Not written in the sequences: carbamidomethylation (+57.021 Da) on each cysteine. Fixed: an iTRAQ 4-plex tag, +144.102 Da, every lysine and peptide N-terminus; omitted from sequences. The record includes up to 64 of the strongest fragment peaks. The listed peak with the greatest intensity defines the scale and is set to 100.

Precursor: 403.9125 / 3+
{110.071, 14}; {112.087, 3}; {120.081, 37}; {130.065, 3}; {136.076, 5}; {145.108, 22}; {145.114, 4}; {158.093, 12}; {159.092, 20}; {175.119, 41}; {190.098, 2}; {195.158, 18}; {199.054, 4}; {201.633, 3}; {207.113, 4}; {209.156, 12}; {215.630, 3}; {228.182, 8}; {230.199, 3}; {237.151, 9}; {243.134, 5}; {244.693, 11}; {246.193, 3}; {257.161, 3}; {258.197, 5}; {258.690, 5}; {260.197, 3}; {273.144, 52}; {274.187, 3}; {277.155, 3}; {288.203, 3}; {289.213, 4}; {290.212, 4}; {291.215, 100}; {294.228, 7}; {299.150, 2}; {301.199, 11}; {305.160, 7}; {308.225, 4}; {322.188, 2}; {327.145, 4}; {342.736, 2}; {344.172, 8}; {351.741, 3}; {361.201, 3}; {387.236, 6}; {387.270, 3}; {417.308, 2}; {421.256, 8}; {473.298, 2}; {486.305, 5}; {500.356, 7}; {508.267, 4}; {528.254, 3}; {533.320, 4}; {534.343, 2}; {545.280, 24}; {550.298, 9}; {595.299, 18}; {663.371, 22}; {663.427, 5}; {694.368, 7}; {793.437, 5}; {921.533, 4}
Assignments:
175.12 → y1 +R
361.20 → y2 +W
508.27 → y3 +F
595.30 → y4 +S
694.37 → y5 +V
793.44 → y6 +V
417.31 → b1 +K
209.16 → b1²⁺
258.69 → b2²⁺ +V
308.23 → b3²⁺ +V
351.74 → b4²⁺ +S
158.09 → y1-NH3
344.17 → y2-NH3
342.74 → b4-H2O²⁺
112.09 → imm. R-NH3
120.08 → imm. F
159.09 → imm. W
145.11 → intact tag
Shortlist: {"KVVSFWR": "90%"}
Modifications: only the fixed ones
Elemental formula: C53[13C]6H92N14[15N]2O11
Monoisotopic mass: 1208.7273 Da
Precursor error: -9.6 ppm
Share of listed intensity explained: 33%
Bonds covered: 6 of 6
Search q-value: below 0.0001
Source protein: Epoxide hydrolase 1 (Ephx1, Q9D379)
Organism: Mus musculus
Neutral mass: 1208.716 Da

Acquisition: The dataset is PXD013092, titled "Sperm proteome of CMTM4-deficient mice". Species of origin: Mus musculus. The digest was prepared with trypsin. The spectra were recorded on Q Exactive.